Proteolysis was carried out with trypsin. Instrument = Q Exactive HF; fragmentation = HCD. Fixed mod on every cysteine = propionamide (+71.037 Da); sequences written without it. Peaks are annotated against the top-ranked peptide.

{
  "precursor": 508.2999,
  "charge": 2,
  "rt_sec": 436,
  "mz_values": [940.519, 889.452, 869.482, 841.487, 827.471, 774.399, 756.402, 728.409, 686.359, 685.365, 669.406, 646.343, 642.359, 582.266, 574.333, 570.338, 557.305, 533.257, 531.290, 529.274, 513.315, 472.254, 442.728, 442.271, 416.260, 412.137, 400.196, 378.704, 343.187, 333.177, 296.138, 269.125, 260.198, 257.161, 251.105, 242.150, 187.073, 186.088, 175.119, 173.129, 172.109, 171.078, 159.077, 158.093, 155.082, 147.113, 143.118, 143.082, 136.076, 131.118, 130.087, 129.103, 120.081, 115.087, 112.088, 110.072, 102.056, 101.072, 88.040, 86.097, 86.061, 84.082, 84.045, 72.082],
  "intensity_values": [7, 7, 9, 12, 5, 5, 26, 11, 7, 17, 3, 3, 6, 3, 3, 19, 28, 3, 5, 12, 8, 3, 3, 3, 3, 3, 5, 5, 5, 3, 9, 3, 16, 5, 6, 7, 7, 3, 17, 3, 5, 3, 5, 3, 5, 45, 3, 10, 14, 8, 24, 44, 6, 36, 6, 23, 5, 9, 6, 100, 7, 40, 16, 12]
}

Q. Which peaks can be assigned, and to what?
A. {"y1 +K": 147.113, "y2 +L": 260.198, "b5": 557.305, "b6 +Q": 685.365, "b6++": 343.187, "b7 +A": 756.402, "b7++": 378.704, "b8 +L": 869.482, "y1-H2O": 129.103, "y1-NH3": 130.087, "y8-H2O": 841.487, "a7": 728.409, "imm. Q-NH3": 84.045, "imm. K-NH3": 84.082, "imm. L/I": 86.097, "imm. D": 88.040, "imm. Q": 101.072, "imm. R-NH3": 112.088}

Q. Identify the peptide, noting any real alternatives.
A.
1. RITADQALK (very high, 99%)

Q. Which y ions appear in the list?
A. y1 and y2.

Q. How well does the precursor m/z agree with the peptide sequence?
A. A theoretical m/z of 508.2984 puts the error at +3.0 ppm.

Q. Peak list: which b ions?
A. b5, b6, b7 and b8.